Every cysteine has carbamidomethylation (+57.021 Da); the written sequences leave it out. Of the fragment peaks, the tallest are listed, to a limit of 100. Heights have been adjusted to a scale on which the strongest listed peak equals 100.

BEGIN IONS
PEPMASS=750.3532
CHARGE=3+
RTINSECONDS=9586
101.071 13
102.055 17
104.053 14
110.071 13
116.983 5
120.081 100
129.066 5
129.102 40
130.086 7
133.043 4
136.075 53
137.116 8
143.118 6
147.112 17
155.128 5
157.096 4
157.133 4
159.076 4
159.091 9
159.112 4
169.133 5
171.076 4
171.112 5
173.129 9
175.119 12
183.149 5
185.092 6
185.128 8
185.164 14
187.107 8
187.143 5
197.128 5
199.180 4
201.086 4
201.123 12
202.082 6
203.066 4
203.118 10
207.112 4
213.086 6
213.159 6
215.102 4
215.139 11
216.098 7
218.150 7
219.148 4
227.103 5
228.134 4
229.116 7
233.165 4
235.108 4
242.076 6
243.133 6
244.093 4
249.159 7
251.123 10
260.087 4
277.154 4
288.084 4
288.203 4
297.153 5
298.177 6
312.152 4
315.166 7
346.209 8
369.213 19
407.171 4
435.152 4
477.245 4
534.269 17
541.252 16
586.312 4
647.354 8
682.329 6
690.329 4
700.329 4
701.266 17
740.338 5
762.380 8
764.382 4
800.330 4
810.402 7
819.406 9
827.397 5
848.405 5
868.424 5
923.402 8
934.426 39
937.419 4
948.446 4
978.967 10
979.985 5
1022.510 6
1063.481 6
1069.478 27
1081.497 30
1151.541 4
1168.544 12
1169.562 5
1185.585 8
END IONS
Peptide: SPLAPSEGAGSDVFDGDLGMGAAK
ID confidence: 99%
Molecular formula: C95H149N25O36S | Calculated mass: 2248.0318 Da | Bonds covered: 15 of 23 | Protein match: Receptor tyrosine-protein kinase erbB-2 (ERBB2, P04626) | Protein's organism: Homo sapiens | Measured neutral mass: 2248.038 Da | Residues whose order the peaks leave open: S1-P2, P5-A9, G10-D12, G21-A22
Explained peaks: int(GA-28) at 101.07; imm(E) at 102.06; imm(M) at 104.05; imm(F) at 120.08; int(GA) at 129.07; y1-18 at 129.10; y1-17 at 130.09; int(LG-28) at 143.12; y1 at 147.11; a2 at 157.10; int(LA-28) at 157.13; int(LG) at 171.11; b2 at 185.09; int(LA) at 185.13; int(DV-28) at 187.11; y2-17 at 201.12; int(SD) at 203.07; int(DV) at 215.10; int(AGS) at 216.10; y2 at 218.15; int(DL) at 229.12; int(GSD-18) at 242.08; int(GSD) at 260.09; int(DGD) at 288.08; b3 at 298.18; y4 at 346.21; b4 at 369.21; int(FDGD) at 435.15; y5 at 477.25; y6 at 534.27; y11(2+) at 541.25; y7 at 647.35; y8 at 762.38; b9 at 810.40; y9 at 819.41; y10 at 934.43; y11-18 at 1063.48; b12 at 1069.48; y11 at 1081.50; b13 at 1168.54

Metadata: Derived from Homo sapiens. Protease: trypsin. Ion dissociation was performed by HCD.